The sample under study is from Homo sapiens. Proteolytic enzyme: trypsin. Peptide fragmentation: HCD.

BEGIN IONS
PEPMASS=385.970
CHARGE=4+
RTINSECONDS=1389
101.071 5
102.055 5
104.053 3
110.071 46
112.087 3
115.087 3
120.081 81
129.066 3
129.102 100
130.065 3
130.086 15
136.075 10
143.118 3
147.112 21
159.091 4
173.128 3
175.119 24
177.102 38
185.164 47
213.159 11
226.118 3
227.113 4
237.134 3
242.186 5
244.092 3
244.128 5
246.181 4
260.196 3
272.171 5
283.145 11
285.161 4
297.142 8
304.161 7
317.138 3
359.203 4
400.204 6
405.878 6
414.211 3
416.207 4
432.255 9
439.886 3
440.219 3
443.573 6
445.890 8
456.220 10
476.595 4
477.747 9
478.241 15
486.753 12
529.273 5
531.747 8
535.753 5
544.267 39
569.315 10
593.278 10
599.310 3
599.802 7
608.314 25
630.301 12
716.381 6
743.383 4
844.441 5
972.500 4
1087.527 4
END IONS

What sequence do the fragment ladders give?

Precursor m/z 385.970, charge 4+, neutral mass 1539.851 Da.

The y series is read from the C-terminus and starts from water plus a proton (19.018):
y1 175.119: +156.101 = R
y2 304.161: +129.042 = E
y3 432.255: +128.094 = K
y4 569.315: +137.060 = H
y5 716.381: +147.066 = F
y6 844.441: +128.060 = Q
y7 972.500: +128.059 = Q
y8 1087.527: +115.027 = perhaps D
Delta (MH+ - last y): 453.33 = a gap of unknown composition

Result: [453.33][115.027]QQFHKER, incomplete where a mass is shown.

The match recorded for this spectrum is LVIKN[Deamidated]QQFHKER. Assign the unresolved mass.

453.33: LVIK, 453.332 by calculation
115.027: N[Deamidated], 115.027 by calculation
The whole peptide comes to 1539.852 Da, against 1539.851 measured.

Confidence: 98%
Fragment matches:
120.081: imm(F)
185.164: a2
110.071: imm(H)
544.267: y8²⁺
608.314: y9²⁺
175.119: y1
478.241: y7-NH3²⁺
486.753: y7²⁺
213.159: b2
569.315: y4
477.747: y7-H2O²⁺
432.255: y3
599.802: y9-NH3²⁺
304.161: y2
716.381: y5
405.878: y9³⁺
443.573: y10³⁺
535.753: y8-NH3²⁺
844.441: y6
242.186: int. IK
244.128: int. KN[Deamidated]
101.071: imm(Q)
102.055: imm(E)
476.595: y11³⁺
1087.527: y8
285.161: y4²⁺
972.500: y7
244.092: int. N[Deamidated]Q
414.211: y6-NH3²⁺
599.310: y9-H2O²⁺
112.087: imm(R-NH3)